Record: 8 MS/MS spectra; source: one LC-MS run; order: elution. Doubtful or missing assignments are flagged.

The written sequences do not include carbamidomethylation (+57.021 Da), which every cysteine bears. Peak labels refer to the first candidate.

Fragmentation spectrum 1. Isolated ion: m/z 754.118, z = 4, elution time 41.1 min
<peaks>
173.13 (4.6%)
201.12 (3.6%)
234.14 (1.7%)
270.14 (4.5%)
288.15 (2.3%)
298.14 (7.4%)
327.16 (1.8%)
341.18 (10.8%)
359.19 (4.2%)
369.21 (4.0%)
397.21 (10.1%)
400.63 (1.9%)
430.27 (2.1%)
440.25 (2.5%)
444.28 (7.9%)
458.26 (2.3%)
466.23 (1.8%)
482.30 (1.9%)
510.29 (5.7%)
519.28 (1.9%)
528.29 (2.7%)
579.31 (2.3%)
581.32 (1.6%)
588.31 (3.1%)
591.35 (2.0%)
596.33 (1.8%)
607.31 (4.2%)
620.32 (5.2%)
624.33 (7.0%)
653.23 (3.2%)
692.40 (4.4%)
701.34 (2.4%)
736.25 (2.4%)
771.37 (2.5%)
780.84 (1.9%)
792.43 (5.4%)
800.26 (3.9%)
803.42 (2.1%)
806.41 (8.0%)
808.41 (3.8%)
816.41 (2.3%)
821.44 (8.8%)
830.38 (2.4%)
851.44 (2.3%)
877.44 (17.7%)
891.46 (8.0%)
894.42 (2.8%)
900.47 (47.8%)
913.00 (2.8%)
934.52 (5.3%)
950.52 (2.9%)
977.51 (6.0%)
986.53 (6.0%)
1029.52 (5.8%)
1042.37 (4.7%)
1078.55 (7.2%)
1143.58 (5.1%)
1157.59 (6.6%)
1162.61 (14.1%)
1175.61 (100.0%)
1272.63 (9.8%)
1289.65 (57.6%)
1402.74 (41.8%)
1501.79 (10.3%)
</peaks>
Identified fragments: y2 +SK (234.14); y4 +PL (444.28); y5 +F (591.35); y6 +T (692.40); y7 +E (821.44); y8 +I (934.52); y10 +PM (1162.61); y14++ (792.43); y17++ +AGL (913.00); y18++ +F (986.53); b5 (653.23); b6 +M[Oxidation] (800.26); b6++ (400.63); b8 +LE (1042.37); y7-H2O (803.42)
First choice: KDM[Dioxidation]MDM[Oxidation]LEFAGLHGVKPMIETFPLSK
ID confidence: 0.20
Runners-up: KDMM[Dioxidation]DM[Oxidation]LEFAGLHGVKPMIETFPLSK, probability 0.15
The site of the modification is ambiguous.

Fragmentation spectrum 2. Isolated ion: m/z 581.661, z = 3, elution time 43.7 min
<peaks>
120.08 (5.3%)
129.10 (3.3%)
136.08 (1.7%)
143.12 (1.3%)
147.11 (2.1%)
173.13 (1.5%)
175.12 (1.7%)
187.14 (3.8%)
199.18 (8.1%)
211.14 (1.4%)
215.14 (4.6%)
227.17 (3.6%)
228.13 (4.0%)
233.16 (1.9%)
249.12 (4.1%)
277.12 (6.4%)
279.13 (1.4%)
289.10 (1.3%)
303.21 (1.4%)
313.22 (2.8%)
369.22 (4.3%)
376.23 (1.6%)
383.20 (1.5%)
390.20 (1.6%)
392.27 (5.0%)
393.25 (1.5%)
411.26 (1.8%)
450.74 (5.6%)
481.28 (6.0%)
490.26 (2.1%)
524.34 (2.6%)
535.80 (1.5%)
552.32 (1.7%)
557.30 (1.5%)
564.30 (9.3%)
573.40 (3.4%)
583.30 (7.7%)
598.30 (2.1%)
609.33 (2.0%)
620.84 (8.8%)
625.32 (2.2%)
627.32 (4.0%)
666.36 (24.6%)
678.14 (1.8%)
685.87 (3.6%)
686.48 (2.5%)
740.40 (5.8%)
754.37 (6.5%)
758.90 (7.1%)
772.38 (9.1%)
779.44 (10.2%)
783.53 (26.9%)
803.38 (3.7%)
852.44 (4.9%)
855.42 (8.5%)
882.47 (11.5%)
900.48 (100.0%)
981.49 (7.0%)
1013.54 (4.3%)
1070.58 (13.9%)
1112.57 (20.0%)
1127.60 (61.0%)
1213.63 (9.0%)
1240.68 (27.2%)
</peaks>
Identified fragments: y1 +R (175.12); y4 +DIS (490.26); y5 +H (627.32); y6 +L (740.40); y7 +D (855.42); y10 +GSI (1112.57); y11 +T (1213.63); b2 +TL (215.14); y11-H2O++ (598.30); a2 (187.14)
First choice: TLLSLTGSIDLHDISR at M+2
ID confidence: 0.90
PTMs: none; Formula: C75H129N21O26; Theoretical neutral mass: 1739.9418 Da; Matched intensity: 12%

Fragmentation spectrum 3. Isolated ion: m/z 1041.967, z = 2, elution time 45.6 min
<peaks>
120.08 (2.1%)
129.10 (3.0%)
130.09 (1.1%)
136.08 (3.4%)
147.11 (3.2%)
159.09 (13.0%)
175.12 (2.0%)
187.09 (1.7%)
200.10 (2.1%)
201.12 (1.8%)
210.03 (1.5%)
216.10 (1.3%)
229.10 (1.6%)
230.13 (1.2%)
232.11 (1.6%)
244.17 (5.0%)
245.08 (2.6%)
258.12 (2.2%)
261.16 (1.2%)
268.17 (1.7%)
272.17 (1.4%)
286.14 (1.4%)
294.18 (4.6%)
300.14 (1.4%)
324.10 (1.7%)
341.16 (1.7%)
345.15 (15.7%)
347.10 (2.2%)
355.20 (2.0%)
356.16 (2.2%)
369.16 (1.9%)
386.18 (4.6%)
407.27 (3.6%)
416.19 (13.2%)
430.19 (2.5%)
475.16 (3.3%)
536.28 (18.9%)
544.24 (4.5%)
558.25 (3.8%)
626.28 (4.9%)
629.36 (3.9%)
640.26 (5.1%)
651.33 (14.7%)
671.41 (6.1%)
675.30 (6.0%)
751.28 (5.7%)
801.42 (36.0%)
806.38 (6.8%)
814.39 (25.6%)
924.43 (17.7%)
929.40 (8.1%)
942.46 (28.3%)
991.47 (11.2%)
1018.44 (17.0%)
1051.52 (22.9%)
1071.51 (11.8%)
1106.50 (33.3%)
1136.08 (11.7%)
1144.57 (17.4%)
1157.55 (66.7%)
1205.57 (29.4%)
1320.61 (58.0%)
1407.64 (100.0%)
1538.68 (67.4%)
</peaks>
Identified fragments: y1 +K (147.11); y2 +F (294.18); y3 +L (407.27); y5 +DE (651.33); y6 +Y (814.39); y7 +Q (942.46); y9 +SQ (1157.55); y10 +Y (1320.61); y11 +S (1407.64); y12 +M (1538.68); b3 +SAW (345.15); b4 +A (416.19); b5 +Q (544.24); y1-H2O (129.10); y1-NH3 (130.09); AQ internal (200.10); SQ internal (216.10); AW-CO internal (230.13); DE internal (245.08); AW internal (258.12); LF internal (261.16); WAQ internal (386.18); imm F (120.08); imm Y (136.08); imm W (159.09)
First choice: SAWAQMSYSQQYDELFK at M+1
ID confidence: 0.99
PTMs: none; Formula: C94H132N22O30S; Theoretical neutral mass: 2080.9200 Da; Matched intensity: 58%

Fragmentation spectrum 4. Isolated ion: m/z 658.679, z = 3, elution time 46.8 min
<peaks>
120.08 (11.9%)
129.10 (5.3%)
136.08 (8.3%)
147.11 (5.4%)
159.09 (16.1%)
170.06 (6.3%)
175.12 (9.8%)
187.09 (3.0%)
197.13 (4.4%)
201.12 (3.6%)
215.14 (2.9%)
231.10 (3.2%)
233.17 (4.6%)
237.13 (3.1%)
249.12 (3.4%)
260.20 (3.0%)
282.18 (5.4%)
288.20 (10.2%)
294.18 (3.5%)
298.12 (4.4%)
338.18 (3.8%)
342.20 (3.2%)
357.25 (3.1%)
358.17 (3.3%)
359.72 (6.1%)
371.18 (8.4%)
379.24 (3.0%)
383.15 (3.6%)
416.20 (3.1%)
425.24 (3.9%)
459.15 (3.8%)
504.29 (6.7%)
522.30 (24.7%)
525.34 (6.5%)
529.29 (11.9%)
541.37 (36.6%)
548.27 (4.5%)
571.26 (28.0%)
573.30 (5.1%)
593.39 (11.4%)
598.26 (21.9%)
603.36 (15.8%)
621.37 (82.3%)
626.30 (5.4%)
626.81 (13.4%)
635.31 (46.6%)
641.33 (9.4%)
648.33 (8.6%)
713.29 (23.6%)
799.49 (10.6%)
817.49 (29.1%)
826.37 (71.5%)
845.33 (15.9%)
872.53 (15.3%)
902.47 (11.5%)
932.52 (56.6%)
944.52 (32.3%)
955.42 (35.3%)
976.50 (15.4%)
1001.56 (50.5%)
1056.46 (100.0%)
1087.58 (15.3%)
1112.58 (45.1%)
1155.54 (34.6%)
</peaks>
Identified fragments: y1 +R (175.12); y4 +EMY (598.26); y5 +D (713.29); y6 +L (826.37); y7 +E (955.42); y8 +T (1056.46); y9 +V (1155.54); b2 +VH (237.13); b3 +T (338.18); b5 +LA (522.30); b6 +V (621.37); b7++ +P (359.72); b8 +V (817.49); b5-H2O (504.29); b6-H2O (603.36); b8-H2O (799.49); VP internal (197.13); VT internal (201.12); TL internal (215.14); TE internal (231.10); imm Y (136.08)
First choice: VHTLAVPVVTELDEMYR at M+2
ID confidence: 0.99
PTMs: none; Formula: C88H142N22O27S; Theoretical neutral mass: 1971.0135 Da; Matched intensity: 47%

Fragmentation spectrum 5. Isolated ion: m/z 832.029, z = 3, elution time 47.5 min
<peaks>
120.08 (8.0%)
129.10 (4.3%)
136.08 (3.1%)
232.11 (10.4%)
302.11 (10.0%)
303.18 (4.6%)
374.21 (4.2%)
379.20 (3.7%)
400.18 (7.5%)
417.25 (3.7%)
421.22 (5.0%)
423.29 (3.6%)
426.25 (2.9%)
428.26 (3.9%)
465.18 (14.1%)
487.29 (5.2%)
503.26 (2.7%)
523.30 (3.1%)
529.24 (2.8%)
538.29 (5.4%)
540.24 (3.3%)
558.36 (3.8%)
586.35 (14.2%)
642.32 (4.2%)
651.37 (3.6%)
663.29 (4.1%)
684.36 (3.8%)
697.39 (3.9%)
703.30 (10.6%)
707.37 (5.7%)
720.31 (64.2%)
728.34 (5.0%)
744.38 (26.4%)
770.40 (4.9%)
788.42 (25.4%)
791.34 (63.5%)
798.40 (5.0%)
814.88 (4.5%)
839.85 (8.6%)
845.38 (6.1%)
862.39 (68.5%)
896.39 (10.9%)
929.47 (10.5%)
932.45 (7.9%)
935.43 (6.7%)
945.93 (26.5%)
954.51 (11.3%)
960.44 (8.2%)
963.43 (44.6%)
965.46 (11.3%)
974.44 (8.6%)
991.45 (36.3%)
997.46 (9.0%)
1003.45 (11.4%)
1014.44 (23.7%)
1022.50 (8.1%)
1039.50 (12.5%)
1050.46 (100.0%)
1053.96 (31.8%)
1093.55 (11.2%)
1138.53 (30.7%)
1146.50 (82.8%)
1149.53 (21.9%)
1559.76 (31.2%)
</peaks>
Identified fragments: y3 +GAR (303.18); y5 +AE (503.26); y6 +C (663.29); y7 +G (720.31); y8 +A (791.34); y9 +A (862.39); y10 +T (963.43); y11 +S (1050.46); y12 +V (1149.53); y16++ (839.85); y17++ +I (896.39); y18++ +V (945.93); y19++ +D (1003.45); y20++ +T (1053.96); y23++ +GGA (1146.50); b8 (703.30); a3 (232.11); imm F (120.08)
First choice: AMGGATDVIECAFVSTAAGCAEGAR plus a sodium ion in place of a proton (+21.982 Da), site not determined
ID confidence: 0.90

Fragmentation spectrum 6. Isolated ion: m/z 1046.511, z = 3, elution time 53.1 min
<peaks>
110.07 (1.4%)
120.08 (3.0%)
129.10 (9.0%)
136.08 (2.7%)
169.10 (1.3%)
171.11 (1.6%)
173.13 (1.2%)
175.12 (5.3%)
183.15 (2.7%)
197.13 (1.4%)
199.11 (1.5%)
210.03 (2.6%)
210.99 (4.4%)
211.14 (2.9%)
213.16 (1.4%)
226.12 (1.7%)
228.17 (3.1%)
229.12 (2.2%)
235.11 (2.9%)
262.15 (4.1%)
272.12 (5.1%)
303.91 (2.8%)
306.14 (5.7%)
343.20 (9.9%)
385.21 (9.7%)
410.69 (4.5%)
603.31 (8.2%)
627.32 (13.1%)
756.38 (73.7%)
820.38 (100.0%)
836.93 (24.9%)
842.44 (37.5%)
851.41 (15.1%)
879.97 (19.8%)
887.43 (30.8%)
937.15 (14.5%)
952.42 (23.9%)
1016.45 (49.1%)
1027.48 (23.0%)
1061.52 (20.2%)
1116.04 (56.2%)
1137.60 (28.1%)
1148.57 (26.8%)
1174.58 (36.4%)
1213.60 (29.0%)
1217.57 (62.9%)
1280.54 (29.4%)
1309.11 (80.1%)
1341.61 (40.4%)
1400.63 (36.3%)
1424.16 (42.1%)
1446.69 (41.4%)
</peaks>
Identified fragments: y1 +R (175.12); y7 (820.38); y7++ (410.69); y11 (1280.54); b2 +VK (228.17); b3 +D (343.20); b15++ (836.93); y7-CH4SO (756.38); y8-CH4SO (887.43); b2-NH3 (211.14); AEA internal (272.12); IAEA internal (385.21); imm F (120.08)
First choice: VKDIAEADFGRLELDLAEAEMPGLM[Oxidation]ACR at M+1
ID confidence: 0.55
Runners-up: VKDIAEADFGRLELDLAEAEMP[Oxidation]GLMACR at M+1, probability 0.10
The site of the modification is ambiguous.

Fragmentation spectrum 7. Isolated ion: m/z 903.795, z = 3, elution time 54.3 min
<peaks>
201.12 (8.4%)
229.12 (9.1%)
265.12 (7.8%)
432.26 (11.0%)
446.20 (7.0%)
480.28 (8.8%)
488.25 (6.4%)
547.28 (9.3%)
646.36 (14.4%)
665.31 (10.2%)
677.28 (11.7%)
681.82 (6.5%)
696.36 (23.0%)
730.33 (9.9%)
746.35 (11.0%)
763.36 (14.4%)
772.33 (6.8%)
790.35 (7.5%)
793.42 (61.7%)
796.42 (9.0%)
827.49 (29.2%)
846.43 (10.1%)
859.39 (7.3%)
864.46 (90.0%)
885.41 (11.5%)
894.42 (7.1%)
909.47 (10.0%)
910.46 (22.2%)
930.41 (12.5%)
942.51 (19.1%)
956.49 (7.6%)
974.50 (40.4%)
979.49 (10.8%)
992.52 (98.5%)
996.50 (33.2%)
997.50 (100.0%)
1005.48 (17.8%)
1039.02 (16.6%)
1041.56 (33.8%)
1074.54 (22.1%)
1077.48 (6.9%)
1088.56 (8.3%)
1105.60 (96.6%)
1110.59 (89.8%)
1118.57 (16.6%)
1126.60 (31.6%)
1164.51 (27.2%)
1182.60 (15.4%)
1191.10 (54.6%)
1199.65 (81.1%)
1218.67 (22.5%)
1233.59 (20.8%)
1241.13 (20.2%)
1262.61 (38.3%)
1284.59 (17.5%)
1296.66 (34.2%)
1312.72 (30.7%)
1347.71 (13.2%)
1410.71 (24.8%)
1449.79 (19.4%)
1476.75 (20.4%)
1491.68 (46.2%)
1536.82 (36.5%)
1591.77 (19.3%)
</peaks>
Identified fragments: y7 (827.49); y8 +D (942.51); y9 +V (1041.56); y11 +SA (1199.65); y12 +I (1312.72); y13 +H (1449.79); y14 +S (1536.82); y17++ +N[Deamidated]FL (956.49); y23++ (1191.10); y21-NH3++ (1118.57); y23-NH3++ (1182.60)
First choice: GAAEGAGLGNN[Deamidated]FLSHISAVDGIFHVVR
ID confidence: 0.50
Runners-up: GAAEGAGLGNNFLSHISAVDGIFHVVR at M+1, probability 0.20; GAAEGAGLGN[Deamidated]NFLSHISAVDGIFHVVR, probability 0.20
The extra dalton could be deamidation or an isotope peak.

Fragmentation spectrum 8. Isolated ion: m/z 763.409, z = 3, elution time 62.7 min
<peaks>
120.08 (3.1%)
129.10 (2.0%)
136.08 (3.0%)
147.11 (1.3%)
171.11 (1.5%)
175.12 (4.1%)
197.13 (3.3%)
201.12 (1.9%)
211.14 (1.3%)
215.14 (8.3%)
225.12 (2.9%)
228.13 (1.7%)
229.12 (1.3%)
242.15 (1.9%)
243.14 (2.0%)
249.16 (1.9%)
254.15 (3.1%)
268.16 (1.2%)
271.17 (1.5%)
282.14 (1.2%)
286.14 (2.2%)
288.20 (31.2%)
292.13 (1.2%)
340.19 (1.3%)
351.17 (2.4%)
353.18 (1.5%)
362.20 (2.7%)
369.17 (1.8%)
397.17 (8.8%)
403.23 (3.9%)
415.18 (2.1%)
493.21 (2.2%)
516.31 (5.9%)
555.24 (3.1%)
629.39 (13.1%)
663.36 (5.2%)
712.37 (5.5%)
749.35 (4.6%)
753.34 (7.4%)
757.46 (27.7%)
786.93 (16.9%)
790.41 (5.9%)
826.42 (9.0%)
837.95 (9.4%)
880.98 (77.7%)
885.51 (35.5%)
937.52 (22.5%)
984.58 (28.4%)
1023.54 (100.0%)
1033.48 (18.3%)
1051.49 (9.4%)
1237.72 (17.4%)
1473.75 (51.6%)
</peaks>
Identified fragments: y1 +R (175.12); y2 +L (288.20); y3 +D (403.23); y4 +I (516.31); y5 +L (629.39); y6 +Q (757.46); y7 +Q (885.51); y8 +V (984.58); y11 +PGV (1237.72); y14++ +LAE[Cation:Na] (786.93); y16++ +ST (880.98); y17++ +I (937.52); y19++ +GD (1023.54); b2 +EL (243.14); b4 +GD (415.18); b10 (1051.49); y2-NH3 (271.17); b2-H2O (225.12); b3-H2O (282.14); b4-H2O (397.17); b10-H2O (1033.48); a2 (215.14); LG internal (171.11); IS internal (201.12); VQ internal (228.13); DI internal (229.12); QL internal (242.15); PGV internal (254.15); LGD internal (286.14)
First choice: ELGDISTLAEPGVVQQLIDLR with a sodium ion in place of a proton (+21.982 Da) (unlocalised)
ID confidence: 0.90

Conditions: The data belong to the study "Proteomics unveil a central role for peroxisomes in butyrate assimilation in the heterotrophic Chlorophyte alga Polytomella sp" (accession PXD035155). Sample organism: Polytomella sp. SAG 198.80. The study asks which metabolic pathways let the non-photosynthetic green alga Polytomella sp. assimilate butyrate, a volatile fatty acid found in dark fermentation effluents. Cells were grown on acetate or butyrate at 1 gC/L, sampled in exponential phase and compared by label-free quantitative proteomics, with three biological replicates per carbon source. Total cell proteins stacked in 12% SDS-PAGE, in-gel trypsin digestion; nanoLC-MS/MS on Ultimate 3000 RSLCnano with C18 column (80 min gradient) and Q Exactive HF; label-free MS1 quantification. Sample conditions: strain: SAG 198.80; material: cells; medium: HBP medium with butyrate (1 gC/L); time: exponential growth phase. Enzyme: trypsin. Data were collected on Q Exactive HF.